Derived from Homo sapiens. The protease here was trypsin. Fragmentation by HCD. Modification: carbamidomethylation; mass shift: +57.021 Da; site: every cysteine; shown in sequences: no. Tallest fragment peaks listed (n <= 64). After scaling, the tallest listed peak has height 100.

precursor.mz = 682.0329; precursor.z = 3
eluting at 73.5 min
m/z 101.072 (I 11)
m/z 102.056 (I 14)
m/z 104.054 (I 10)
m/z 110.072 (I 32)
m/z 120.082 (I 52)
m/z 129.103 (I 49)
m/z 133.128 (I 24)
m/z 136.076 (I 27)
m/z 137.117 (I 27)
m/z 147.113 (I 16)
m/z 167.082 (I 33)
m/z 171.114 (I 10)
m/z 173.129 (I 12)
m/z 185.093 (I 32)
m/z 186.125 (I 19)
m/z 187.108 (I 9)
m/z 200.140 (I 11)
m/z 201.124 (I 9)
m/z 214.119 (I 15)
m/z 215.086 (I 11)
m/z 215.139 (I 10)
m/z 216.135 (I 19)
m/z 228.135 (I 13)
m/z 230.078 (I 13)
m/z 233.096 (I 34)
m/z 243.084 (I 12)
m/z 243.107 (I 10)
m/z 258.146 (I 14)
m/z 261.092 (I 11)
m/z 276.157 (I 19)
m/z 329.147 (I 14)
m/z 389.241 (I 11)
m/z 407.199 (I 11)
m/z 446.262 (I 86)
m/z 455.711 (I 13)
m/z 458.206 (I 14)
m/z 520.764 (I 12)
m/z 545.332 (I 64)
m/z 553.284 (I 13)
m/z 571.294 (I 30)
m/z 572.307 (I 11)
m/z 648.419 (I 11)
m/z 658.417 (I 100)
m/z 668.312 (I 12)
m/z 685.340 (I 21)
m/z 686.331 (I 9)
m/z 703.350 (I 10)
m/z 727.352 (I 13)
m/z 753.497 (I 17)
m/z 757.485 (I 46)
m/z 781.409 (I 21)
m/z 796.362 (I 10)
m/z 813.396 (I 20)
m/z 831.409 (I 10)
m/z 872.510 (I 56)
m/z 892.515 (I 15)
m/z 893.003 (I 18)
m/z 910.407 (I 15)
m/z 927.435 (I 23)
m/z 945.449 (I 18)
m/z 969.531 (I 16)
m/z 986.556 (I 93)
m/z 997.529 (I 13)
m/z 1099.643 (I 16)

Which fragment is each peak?
101.072 Imm-Q; 102.056 a1; 104.054 Imm-M; 129.103 y1-H2O; 147.113 y1; 171.114 int GL; 200.140 int LN-CO; 216.135 int SK; 228.135 int LN; 230.078 int ND; 233.096 a2; 243.084 b2-H2O; 258.146 y2-H2O; 261.092 b2; 276.157 y2; 329.147 int NDV; 389.241 y3; 407.199 b7-H2O 2+; 446.262 y4; 458.206 b4-H2O; 520.764 b9-H2O 2+; 545.332 y5; 571.294 b5-H2O; 658.417 y6; 685.340 b6-H2O; 703.350 b6; 757.485 y7; 813.396 b7-H2O; 831.409 b7; 872.510 y8; 927.435 b8-H2O; 945.449 b8; 969.531 y9-NH3; 986.556 y9; 1099.643 y10

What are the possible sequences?
EMSKLNQNLNDVLVGLEK
Certainty: 99%
Could also be: none

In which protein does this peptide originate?
Myc box-dependent-interacting protein 1 (BIN1, O00499), residues 255 to 272.

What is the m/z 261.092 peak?
What appears at m/z 261.092 is b2, namely the first 2 residues (EM), charge 1+.